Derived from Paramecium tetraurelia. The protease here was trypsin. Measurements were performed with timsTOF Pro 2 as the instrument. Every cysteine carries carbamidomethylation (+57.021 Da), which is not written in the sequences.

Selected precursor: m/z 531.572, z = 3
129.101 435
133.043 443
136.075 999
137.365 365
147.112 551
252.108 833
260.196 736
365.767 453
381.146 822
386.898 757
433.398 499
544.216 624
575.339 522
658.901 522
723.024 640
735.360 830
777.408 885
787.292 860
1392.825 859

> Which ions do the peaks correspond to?
129.101 y1-H2O; 133.043 Imm-C(cam); 136.075 Imm-Y; 147.112 y1; 252.108 b2; 260.196 y2; 381.146 b3; 544.216 b4; 575.339 y5; 735.360 y6; 787.292 b6

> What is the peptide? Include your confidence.
- NHEYQDACTVDIK: 99%

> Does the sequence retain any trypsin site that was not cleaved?
There are none.

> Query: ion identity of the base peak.
At m/z 136.075: Imm-Y, corresponding to the immonium ion of tyrosine.

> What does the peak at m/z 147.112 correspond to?
m/z 147.112 is identified as y1, representing the last residue (K), charge 1+.

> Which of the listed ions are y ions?
y1, y2, y5 and y6.